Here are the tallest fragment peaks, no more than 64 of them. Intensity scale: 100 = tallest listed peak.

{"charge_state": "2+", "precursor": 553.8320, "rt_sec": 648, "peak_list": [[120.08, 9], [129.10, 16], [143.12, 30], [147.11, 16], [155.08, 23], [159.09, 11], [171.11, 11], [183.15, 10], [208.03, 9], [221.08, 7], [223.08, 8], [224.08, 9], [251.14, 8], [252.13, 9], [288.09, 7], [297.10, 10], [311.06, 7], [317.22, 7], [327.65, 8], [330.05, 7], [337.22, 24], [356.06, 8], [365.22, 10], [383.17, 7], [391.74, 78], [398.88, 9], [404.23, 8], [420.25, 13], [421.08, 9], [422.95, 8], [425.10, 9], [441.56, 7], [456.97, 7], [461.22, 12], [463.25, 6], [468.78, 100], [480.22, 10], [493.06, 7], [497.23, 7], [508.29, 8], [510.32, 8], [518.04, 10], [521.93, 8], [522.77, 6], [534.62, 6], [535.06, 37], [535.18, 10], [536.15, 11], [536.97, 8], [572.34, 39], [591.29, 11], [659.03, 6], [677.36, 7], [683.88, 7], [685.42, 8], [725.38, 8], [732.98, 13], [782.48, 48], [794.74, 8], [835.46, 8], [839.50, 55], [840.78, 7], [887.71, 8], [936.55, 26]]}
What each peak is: y1 +K (147.11); y3 +GL (317.22); y6 +GPT (572.34); y7 +L (685.42); y8 +P (782.48); y8(2+) (391.74); y9 +G (839.50); y9(2+) (420.25); y10 +P (936.55); y10(2+) (468.78); b2 +GL (171.11); y1-H2O (129.10); b5-H2O (404.23); a2 (143.12); int PG (155.08); int PGP (252.13); int LPGP (365.22)
Best candidate: GLPGPLGPTGLK
Reliability: 99%
Formula: C51H87N13O14
Calculated monoisotopic mass: 1105.6495 Da
Mass error: -0.1 ppm
Explained intensity: 53%
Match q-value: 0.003
Order not shown by the fragments: G1-L2, G7-T9, G10-L11

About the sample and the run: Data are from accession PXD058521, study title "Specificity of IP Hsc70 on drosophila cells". The sample comes from Drosophila melanogaster. The study checks the specificity of a polyclonal anti-Hsc70-4 antibody in Drosophila S2 cells. Proteins were immunoprecipitated with anti-Hsc70-4 or a control IgG from S2naive cells, which do not take up dsRNA, and from S2Xpress cells, which were adapted to protein-free medium and do take it up. Co-precipitated proteins were identified by LC-MS/MS. Conditions of this sample: material: cells. The digest was prepared with trypsin. Recorded with HCD fragmentation (instrument: Q Exactive HF).